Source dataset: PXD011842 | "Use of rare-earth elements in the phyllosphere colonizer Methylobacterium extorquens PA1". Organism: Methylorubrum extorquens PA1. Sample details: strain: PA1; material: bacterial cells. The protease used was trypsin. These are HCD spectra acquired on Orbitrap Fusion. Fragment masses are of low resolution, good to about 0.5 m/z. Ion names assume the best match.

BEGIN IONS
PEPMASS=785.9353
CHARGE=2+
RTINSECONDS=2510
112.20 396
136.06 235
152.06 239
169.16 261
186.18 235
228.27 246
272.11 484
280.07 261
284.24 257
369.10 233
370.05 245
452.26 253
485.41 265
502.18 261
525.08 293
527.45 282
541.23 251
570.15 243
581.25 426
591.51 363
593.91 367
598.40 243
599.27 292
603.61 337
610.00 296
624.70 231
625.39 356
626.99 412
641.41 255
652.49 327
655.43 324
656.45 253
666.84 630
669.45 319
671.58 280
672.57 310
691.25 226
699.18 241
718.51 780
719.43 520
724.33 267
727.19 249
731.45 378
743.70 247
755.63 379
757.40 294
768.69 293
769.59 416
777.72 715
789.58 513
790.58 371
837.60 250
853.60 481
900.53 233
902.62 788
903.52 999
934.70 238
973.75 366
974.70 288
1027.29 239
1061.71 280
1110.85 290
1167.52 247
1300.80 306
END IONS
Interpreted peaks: y2 272.11 | y6 718.51 | y7 789.58 | y8 902.62 | y8^2 452.26 | y9 973.75 | y10 1110.85 | y11^2 591.51 | b2 186.18 | b6 598.40 | b7 669.45 | b9 853.60 | b14^2 699.18 | y5-H2O 603.61 | b2-NH3 169.16 | b6-NH3 581.25 | a7 or b13-H2O^2 641.41 | y9 isotope 974.70
Possible identities:
- ANGFAHALAPHLVPR | 99%
Modified residues: none | Precursor error: +2.0 ppm | Explained intensity: 32% | Cleavages seen: 9 of 14 | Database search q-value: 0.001 | Residues the ladder does not order: A1-N2, G3-F4, P10-V13